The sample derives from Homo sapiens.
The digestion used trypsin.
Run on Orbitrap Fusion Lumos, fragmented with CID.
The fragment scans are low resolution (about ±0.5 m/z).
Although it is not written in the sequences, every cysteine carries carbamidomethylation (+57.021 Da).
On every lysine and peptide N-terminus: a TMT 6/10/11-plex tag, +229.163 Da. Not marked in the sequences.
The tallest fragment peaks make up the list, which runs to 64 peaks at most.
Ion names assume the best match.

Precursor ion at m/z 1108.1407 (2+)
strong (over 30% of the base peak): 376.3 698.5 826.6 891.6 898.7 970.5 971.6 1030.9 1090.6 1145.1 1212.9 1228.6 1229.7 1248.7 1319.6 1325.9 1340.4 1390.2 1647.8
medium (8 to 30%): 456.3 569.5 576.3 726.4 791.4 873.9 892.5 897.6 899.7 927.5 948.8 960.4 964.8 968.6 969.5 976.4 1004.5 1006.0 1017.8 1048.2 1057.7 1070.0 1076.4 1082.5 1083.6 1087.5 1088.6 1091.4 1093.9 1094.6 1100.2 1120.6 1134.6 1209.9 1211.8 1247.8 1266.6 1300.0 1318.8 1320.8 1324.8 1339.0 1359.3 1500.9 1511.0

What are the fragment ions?
698.5 (b4); 891.6 (y5); 376.3 (y1); 826.6 (b5); 897.6 (b6); 1247.8 (y8); 569.5 (b3); 1318.8 (y9); 1511.0 (b11); 1004.5 (y6); 1211.8 (b9); 892.5 (y5 M+1); 576.3 (y3); 968.6 (b7); 456.3 (b2); 1500.9 (y11-NH3); 1324.8 (b10)

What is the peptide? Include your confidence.
LLLEQAANEIWESIK
Confidence: 0.99

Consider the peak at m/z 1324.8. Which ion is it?
At m/z 1324.8: b10, corresponding to the first 10 residues (LLLEQAANEI), charge 1+.

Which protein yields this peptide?
Ubiquitin-like modifier-activating enzyme ATG7 (ATG7, O95352), residues 103 to 117.